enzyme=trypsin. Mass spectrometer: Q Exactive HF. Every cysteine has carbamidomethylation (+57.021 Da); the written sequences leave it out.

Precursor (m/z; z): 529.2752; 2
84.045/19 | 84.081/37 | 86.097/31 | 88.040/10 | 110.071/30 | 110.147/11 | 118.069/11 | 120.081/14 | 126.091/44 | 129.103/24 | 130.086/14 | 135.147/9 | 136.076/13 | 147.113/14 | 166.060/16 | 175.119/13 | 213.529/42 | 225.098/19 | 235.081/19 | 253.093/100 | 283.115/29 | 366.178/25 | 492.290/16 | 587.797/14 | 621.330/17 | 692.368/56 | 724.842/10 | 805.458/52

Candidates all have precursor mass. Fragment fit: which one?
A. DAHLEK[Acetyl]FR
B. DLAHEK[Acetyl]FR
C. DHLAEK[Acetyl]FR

(C)

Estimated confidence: firm, 99%
Peak assignments:
- b2, 253.093
- y5, 692.368
- y6, 805.458
- imm. K(ac)-NH3, 126.091
- imm. L/I, 86.097
- imm. H, 110.071
- b3, 366.178
- a2, 225.098
- imm. E-H2O, 84.045
- b2-H2O, 235.081
- y4, 621.330
- y3, 492.290
- imm. F, 120.081
- y1, 175.119
- a1, 88.040